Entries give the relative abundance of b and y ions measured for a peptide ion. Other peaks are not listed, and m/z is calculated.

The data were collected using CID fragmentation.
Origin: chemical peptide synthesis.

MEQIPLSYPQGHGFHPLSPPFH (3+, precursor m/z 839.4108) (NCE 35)
mass=249.129, height=0.01 [y4^2]
mass=261.090, height=0.09 [b2]
mass=303.145, height=0.01 [y2]
mass=389.149, height=1.00 [b3]
mass=397.713, height=0.03 [y7^2]
mass=400.198, height=0.02 [y3]
mass=497.251, height=0.26 [y4]
mass=502.233, height=0.71 [b4]
mass=568.288, height=0.02 [y10^2]
mass=584.283, height=0.07 [y5]
mass=599.286, height=0.04 [b5]
mass=636.817, height=0.03 [y11^2]
mass=665.328, height=0.05 [y12^2]
mass=691.332, height=0.06 [b12^2]
mass=697.367, height=0.03 [y6]
mass=712.370, height=0.10 [b6]
mass=719.843, height=0.02 [b13^2]
mass=729.357, height=0.02 [y13^2]
mass=777.884, height=0.85 [y14^2]
mass=793.377, height=0.12 [b14^2]
mass=794.420, height=0.37 [y7]
mass=799.402, height=0.20 [b7]
mass=859.415, height=0.49 [y15^2]
mass=861.906, height=0.19 [b15^2]
mass=902.931, height=0.54 [y16^2]
mass=931.478, height=0.14 [y8]
mass=959.473, height=0.22 [y17^2]
mass=962.465, height=0.13 [b8]
mass=1010.491, height=0.23 [b18^2]
mass=1059.017, height=0.04 [b19^2]
mass=1059.518, height=0.01 [b9]
mass=1064.542, height=0.80 [y19^2]
mass=1078.547, height=0.04 [y9]
mass=1107.544, height=0.03 [b20^2]
mass=1135.568, height=0.07 [y10]
mass=1187.577, height=0.01 [b10]
mass=1244.598, height=0.01 [b11]
mass=1272.627, height=0.01 [y11]
mass=1329.649, height=0.02 [y12]
mass=1381.657, height=0.03 [b12]
mass=1438.678, height=0.01 [b13]
mass=1457.707, height=0.01 [y13]
mass=1554.760, height=0.04 [y14]
mass=1585.747, height=0.01 [b14]
mass=1932.943, height=0.01 [b17]

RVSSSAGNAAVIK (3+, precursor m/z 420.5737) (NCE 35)
mass=147.113, height=0.23 [y1]
mass=172.108, height=0.10 [b3^2]
mass=180.136, height=0.01 [y3^2]
mass=251.173, height=0.05 [y5^2]
mass=256.177, height=0.05 [b2]
mass=259.140, height=0.04 [b5^2]
mass=260.197, height=0.31 [y2]
mass=294.659, height=0.57 [b6^2]
mass=308.195, height=0.35 [y6^2]
mass=323.169, height=0.78 [b7^2]
mass=336.706, height=0.81 [y7^2]
mass=343.209, height=0.04 [b3]
mass=359.265, height=0.25 [y3]
mass=372.224, height=0.63 [y8^2]
mass=380.191, height=0.49 [b8^2]
mass=415.709, height=0.10 [b9^2]
mass=415.740, height=0.10 [y9^2]
mass=430.241, height=0.91 [b4]
mass=430.302, height=0.91 [y4]
mass=451.228, height=0.32 [b10^2]
mass=459.256, height=0.03 [y10^2]
mass=500.762, height=0.43 [b11^2]
mass=501.340, height=0.86 [y5]
mass=517.273, height=0.59 [b5]
mass=552.306, height=0.26 [y12^2]
mass=557.304, height=0.64 [b12^2]
mass=588.310, height=0.63 [b6]
mass=615.382, height=0.61 [y6]
mass=645.331, height=0.16 [b7]
mass=672.404, height=1.00 [y7]
mass=743.441, height=0.11 [y8]
mass=759.374, height=0.04 [b8]
mass=830.411, height=0.01 [b9]
mass=830.473, height=0.01 [y9]
mass=901.449, height=0.02 [b10]
mass=917.505, height=0.01 [y10]
mass=1000.517, height=0.03 [b11]

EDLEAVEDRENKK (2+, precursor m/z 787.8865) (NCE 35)
mass=245.077, height=0.04 [b2]
mass=275.208, height=0.04 [y2]
mass=358.161, height=0.08 [b3]
mass=389.251, height=0.08 [y3]
mass=395.214, height=0.02 [y6^2]
mass=487.203, height=0.07 [b4]
mass=509.270, height=0.04 [y8^2]
mass=518.293, height=0.04 [y4]
mass=529.243, height=0.03 [b9^2]
mass=544.788, height=0.28 [y9^2]
mass=558.241, height=0.15 [b5]
mass=593.765, height=0.03 [b10^2]
mass=609.310, height=0.08 [y10^2]
mass=657.309, height=0.37 [b6]
mass=665.852, height=1.00 [y11^2]
mass=674.394, height=0.73 [y5]
mass=714.834, height=0.26 [b12^2]
mass=901.379, height=0.23 [b8]
mass=918.464, height=0.37 [y7]
mass=1017.532, height=0.25 [y8]
mass=1057.480, height=0.09 [b9]
mass=1088.569, height=0.30 [y9]
mass=1186.522, height=0.19 [b10]
mass=1217.612, height=0.05 [y10]
mass=1300.565, height=0.18 [b11]
mass=1330.696, height=0.01 [y11]
mass=1428.660, height=0.35 [b12]

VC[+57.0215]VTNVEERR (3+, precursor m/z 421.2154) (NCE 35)
mass=166.114, height=0.01 [y2^2]
mass=175.119, height=0.01 [y1]
mass=230.635, height=0.02 [y3^2]
mass=260.106, height=0.10 [b2]
mass=295.156, height=0.01 [y4^2]
mass=331.220, height=0.01 [y2]
mass=344.690, height=0.01 [y5^2]
mass=359.175, height=0.01 [b3]
mass=401.712, height=0.01 [y6^2]
mass=452.236, height=0.16 [y7^2]
mass=460.222, height=0.01 [b4]
mass=460.263, height=0.01 [y3]
mass=501.770, height=1.00 [y8^2]
mass=544.264, height=0.01 [b9^2]
mass=574.265, height=0.01 [b5]
mass=581.785, height=0.46 [y9^2]
mass=589.305, height=0.01 [y4]
mass=673.334, height=0.01 [b6]
mass=688.374, height=0.01 [y5]
mass=802.376, height=0.01 [b7]
mass=802.417, height=0.01 [y6]
mass=931.419, height=0.01 [b8]

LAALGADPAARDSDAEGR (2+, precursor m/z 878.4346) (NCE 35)
mass=256.166, height=0.01 [b3]
mass=361.183, height=0.01 [y3]
mass=369.250, height=0.01 [b4]
mass=426.271, height=0.01 [b5]
mass=432.220, height=0.18 [y4]
mass=497.308, height=0.01 [b6]
mass=504.285, height=0.01 [b11^2]
mass=524.244, height=0.01 [y10^2]
mass=547.247, height=0.02 [y5]
mass=572.771, height=1.00 [y11^2]
mass=605.315, height=0.01 [b13^2]
mass=612.335, height=0.07 [b7]
mass=630.284, height=0.01 [y12^2]
mass=634.279, height=0.17 [y6]
mass=662.828, height=0.01 [b14^2]
mass=665.803, height=0.01 [y13^2]
mass=694.313, height=0.02 [y14^2]
mass=698.347, height=0.01 [b15^2]
mass=709.388, height=0.01 [b8]
mass=749.306, height=0.04 [y7]
mass=786.374, height=0.03 [y16^2]
mass=791.379, height=0.03 [b17^2]
mass=821.893, height=0.04 [y17^2]
mass=851.462, height=0.05 [b10]
mass=905.407, height=0.01 [y8]
mass=1007.563, height=0.01 [b11]
mass=1047.481, height=0.01 [y10]
mass=1122.590, height=0.12 [b12]
mass=1144.534, height=0.14 [y11]
mass=1209.622, height=0.01 [b13]
mass=1259.561, height=0.01 [y12]
mass=1324.649, height=0.18 [b14]
mass=1330.598, height=0.01 [y13]
mass=1387.620, height=0.01 [y14]
mass=1395.686, height=0.01 [b15]
mass=1500.704, height=0.01 [y15]
mass=1524.729, height=0.07 [b16]
mass=1571.741, height=0.01 [y16]
mass=1581.750, height=0.02 [b17]

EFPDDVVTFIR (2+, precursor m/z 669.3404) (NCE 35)
mass=277.118, height=0.04 [b2]
mass=288.203, height=0.04 [y2]
mass=367.732, height=0.01 [y6^2]
mass=374.171, height=0.01 [b3]
mass=435.271, height=0.10 [y3]
mass=489.198, height=0.01 [b4]
mass=531.285, height=1.00 [y9^2]
mass=536.319, height=0.26 [y4]
mass=604.225, height=0.01 [b5]
mass=604.819, height=0.01 [y10^2]
mass=635.388, height=0.27 [y5]
mass=703.293, height=0.02 [b6]
mass=734.456, height=0.05 [y6]
mass=802.362, height=0.03 [b7]
mass=849.483, height=0.02 [y7]
mass=903.409, height=0.01 [b8]
mass=964.510, height=0.02 [y8]
mass=1050.478, height=0.01 [b9]
mass=1061.563, height=0.24 [y9]
mass=1163.562, height=0.02 [b10]
mass=1208.631, height=0.01 [y10]

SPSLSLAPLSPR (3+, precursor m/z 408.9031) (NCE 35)
mass=136.589, height=0.01 [y2^2]
mass=175.119, height=0.07 [y1]
mass=180.106, height=0.01 [y3^2]
mass=185.092, height=0.04 [b2]
mass=236.648, height=0.01 [y4^2]
mass=272.124, height=0.03 [b3]
mass=272.172, height=0.03 [y2]
mass=285.174, height=1.00 [y5^2]
mass=320.692, height=0.08 [y6^2]
mass=359.204, height=0.06 [y3]
mass=377.235, height=0.05 [y7^2]
mass=420.751, height=0.01 [y8^2]
mass=472.240, height=0.08 [b5]
mass=472.288, height=0.08 [y4]
mass=477.293, height=0.01 [y9^2]
mass=520.809, height=0.18 [y10^2]
mass=569.335, height=0.42 [y11^2]
mass=569.341, height=0.42 [y5]
mass=585.324, height=0.36 [b6]
mass=640.378, height=0.02 [y6]
mass=656.361, height=0.77 [b7]
mass=753.414, height=0.01 [b8]
mass=753.462, height=0.01 [y7]
mass=840.494, height=0.01 [y8]

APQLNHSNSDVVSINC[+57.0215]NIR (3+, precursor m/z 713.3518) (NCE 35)
mass=288.203, height=0.01 [y2]
mass=297.156, height=0.01 [b3]
mass=331.174, height=0.01 [b6^2]
mass=338.663, height=0.01 [y5^2]
mass=374.690, height=0.01 [b7^2]
mass=395.205, height=0.03 [y6^2]
mass=402.246, height=0.04 [y3]
mass=410.240, height=0.01 [b4]
mass=431.712, height=0.01 [b8^2]
mass=438.721, height=0.11 [y7^2]
mass=475.228, height=0.01 [b9^2]
mass=488.256, height=0.16 [y8^2]
mass=524.283, height=0.03 [b5]
mass=532.741, height=0.21 [b10^2]
mass=537.790, height=0.06 [y9^2]
mass=562.277, height=0.17 [y4]
mass=582.276, height=0.78 [b11^2]
mass=595.303, height=0.01 [y10^2]
mass=631.810, height=0.80 [b12^2]
mass=638.819, height=0.02 [y11^2]
mass=661.342, height=0.03 [b6]
mass=675.326, height=0.26 [b13^2]
mass=676.320, height=0.73 [y5]
mass=731.868, height=0.09 [b14^2]
mass=739.357, height=0.01 [y13^2]
mass=748.374, height=0.01 [b7]
mass=789.404, height=0.42 [y6]
mass=862.417, height=0.03 [b8]
mass=864.908, height=0.01 [y15^2]
mass=868.905, height=0.06 [b16^2]
mass=876.436, height=1.00 [y7]
mass=921.450, height=0.02 [y16^2]
mass=925.926, height=0.04 [b17^2]
mass=949.449, height=0.02 [b9]
mass=975.504, height=0.34 [y8]
mass=982.468, height=0.19 [b18^2]
mass=985.479, height=0.01 [y17^2]
mass=1064.476, height=0.05 [b10]
mass=1074.572, height=0.03 [y9]
mass=1163.544, height=0.17 [b11]
mass=1189.599, height=0.01 [y10]
mass=1262.612, height=0.11 [b12]
mass=1276.631, height=0.01 [y11]
mass=1349.644, height=0.01 [b13]
mass=1462.729, height=0.01 [b14]

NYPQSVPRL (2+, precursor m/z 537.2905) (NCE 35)
mass=278.114, height=0.11 [b2]
mass=286.182, height=0.01 [y5^2]
mass=288.203, height=0.01 [y2]
mass=350.211, height=0.01 [y6^2]
mass=375.166, height=0.01 [b3]
mass=385.256, height=0.14 [y3]
mass=398.737, height=1.00 [y7^2]
mass=471.743, height=0.03 [b8^2]
mass=480.269, height=0.04 [y8^2]
mass=484.324, height=0.02 [y4]
mass=503.225, height=0.01 [b4]
mass=571.356, height=0.04 [y5]
mass=590.257, height=0.01 [b5]
mass=689.325, height=0.06 [b6]
mass=699.415, height=0.01 [y6]
mass=786.378, height=0.01 [b7]
mass=796.468, height=0.43 [y7]
mass=942.479, height=0.01 [b8]
mass=959.531, height=0.01 [y8]

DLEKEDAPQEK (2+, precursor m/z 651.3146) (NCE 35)
mass=229.118, height=0.08 [b2]
mass=276.155, height=0.04 [y2]
mass=308.153, height=0.01 [b5^2]
mass=344.169, height=0.01 [y6^2]
mass=358.161, height=0.08 [b3]
mass=404.214, height=0.03 [y3]
mass=449.711, height=0.01 [b8^2]
mass=472.738, height=0.31 [y8^2]
mass=486.256, height=0.05 [b4]
mass=501.267, height=0.48 [y4]
mass=513.741, height=0.01 [b9^2]
mass=537.259, height=0.23 [y9^2]
mass=572.304, height=1.00 [y5]
mass=578.262, height=0.02 [b10^2]
mass=593.801, height=0.54 [y10^2]
mass=615.298, height=0.21 [b5]
mass=687.331, height=0.32 [y6]
mass=730.325, height=0.75 [b6]
mass=801.362, height=0.26 [b7]
mass=816.373, height=0.63 [y7]
mass=898.415, height=0.01 [b8]
mass=944.468, height=0.31 [y8]
mass=1026.474, height=0.07 [b9]
mass=1073.511, height=0.11 [y9]
mass=1155.516, height=0.14 [b10]

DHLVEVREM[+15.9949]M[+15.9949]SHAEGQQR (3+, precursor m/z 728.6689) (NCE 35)
mass=216.122, height=0.01 [y3^2]
mass=233.126, height=0.01 [b4^2]
mass=253.093, height=0.30 [b2]
mass=303.178, height=0.02 [y2]
mass=309.154, height=0.01 [y5^2]
mass=344.672, height=0.01 [y6^2]
mass=347.182, height=0.01 [b6^2]
mass=366.177, height=0.33 [b3]
mass=413.202, height=0.07 [y7^2]
mass=425.233, height=0.01 [b7^2]
mass=431.236, height=0.02 [y3]
mass=456.718, height=0.02 [y8^2]
mass=465.246, height=0.09 [b4]
mass=488.258, height=0.16 [y4]
mass=530.235, height=0.05 [y9^2]
mass=563.271, height=0.03 [b9^2]
mass=594.288, height=0.11 [b5]
mass=603.753, height=0.09 [y10^2]
mass=617.300, height=0.16 [y5]
mass=636.789, height=0.06 [b10^2]
mass=668.274, height=0.08 [y11^2]
mass=680.305, height=0.25 [b11^2]
mass=688.337, height=0.27 [y6]
mass=693.357, height=0.20 [b6]
mass=746.325, height=0.08 [y12^2]
mass=748.835, height=0.06 [b12^2]
mass=784.353, height=0.08 [b13^2]
mass=795.859, height=0.23 [y13^2]
mass=825.396, height=0.24 [y7]
mass=848.875, height=0.08 [b14^2]
mass=849.458, height=0.12 [b7]
mass=860.380, height=0.50 [y14^2]
mass=909.915, height=1.00 [y15^2]
mass=912.428, height=0.07 [y8]
mass=941.415, height=0.07 [b16^2]
mass=966.457, height=0.97 [y16^2]
mass=978.500, height=0.05 [b8]
mass=1005.444, height=0.07 [b17^2]
mass=1034.986, height=0.01 [y17^2]
mass=1059.464, height=0.02 [y9]
mass=1125.536, height=0.01 [b9]
mass=1206.499, height=0.01 [y10]
mass=1272.571, height=0.01 [b10]
mass=1335.542, height=0.01 [y11]
mass=1359.603, height=0.01 [b11]
mass=1496.662, height=0.01 [b12]
mass=1696.742, height=0.01 [b14]

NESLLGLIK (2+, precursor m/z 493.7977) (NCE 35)
mass=147.113, height=0.03 [y1]
mass=215.655, height=0.01 [y4^2]
mass=244.093, height=0.34 [b2]
mass=260.197, height=0.10 [y2]
mass=272.197, height=0.08 [y5^2]
mass=328.739, height=0.01 [y6^2]
mass=331.125, height=0.13 [b3]
mass=372.255, height=0.01 [y7^2]
mass=373.281, height=0.04 [y3]
mass=430.302, height=0.40 [y4]
mass=436.776, height=0.05 [y8^2]
mass=444.209, height=0.05 [b4]
mass=543.386, height=0.37 [y5]
mass=557.293, height=0.10 [b5]
mass=614.314, height=0.01 [b6]
mass=656.471, height=0.29 [y6]
mass=727.398, height=0.07 [b7]
mass=743.503, height=1.00 [y7]
mass=840.483, height=0.15 [b8]
mass=872.545, height=0.02 [y8]